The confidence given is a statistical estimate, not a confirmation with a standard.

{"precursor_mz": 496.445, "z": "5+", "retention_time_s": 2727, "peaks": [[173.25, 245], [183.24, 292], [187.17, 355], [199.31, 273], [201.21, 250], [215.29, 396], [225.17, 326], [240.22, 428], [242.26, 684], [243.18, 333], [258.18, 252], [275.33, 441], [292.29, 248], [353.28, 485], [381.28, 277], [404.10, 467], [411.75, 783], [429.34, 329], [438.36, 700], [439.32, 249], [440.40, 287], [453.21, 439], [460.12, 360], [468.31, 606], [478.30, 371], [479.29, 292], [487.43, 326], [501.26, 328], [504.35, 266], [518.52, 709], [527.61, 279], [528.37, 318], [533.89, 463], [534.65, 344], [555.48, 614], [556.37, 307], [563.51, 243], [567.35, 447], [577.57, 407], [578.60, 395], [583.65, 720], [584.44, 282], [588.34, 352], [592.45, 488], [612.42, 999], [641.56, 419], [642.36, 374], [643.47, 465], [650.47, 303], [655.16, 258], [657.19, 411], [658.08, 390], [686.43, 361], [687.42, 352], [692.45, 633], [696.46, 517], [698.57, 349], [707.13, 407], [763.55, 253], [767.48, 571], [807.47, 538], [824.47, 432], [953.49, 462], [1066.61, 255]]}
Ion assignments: {"275.33": "y2", "438.36": "y3", "567.35": "y4", "696.46": "y5", "824.47": "y6", "953.49": "y7", "1066.61": "y8", "242.26": "b2", "353.28": "b3", "381.28": "b6^2", "518.52": "b8^2", "707.13": "b11^2", "763.55": "b12^2", "258.18": "y2-NH3", "583.65": "y9^2 or b9^2", "657.19": "y10^2 or b10^2", "439.32": "y3 isotope"}
Possible sequences:
1. LQQ(-nh3)FFNHHMFVLEQEEYKK: low
2. LQQFFN(-nh3)HHMFVLEQEEYKK: very low
3. LQ(-nh3)QFFNHHMFVLEQEEYKK: very low
Localization is not certain.
Measured neutral mass: 2477.189 Da

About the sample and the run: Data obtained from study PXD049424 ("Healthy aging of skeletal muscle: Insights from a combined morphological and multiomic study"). Taxon: Homo sapiens. Experimental condition: material: skeletal muscle biopsy; clinical group: healthy (no neuromuscular disorder); extract: whole tissue protein lysate, tryptic digest. The digest was prepared with trypsin. Acquired on Orbitrap Fusion Lumos with HCD. Fragment tolerance: 0.5 m/z.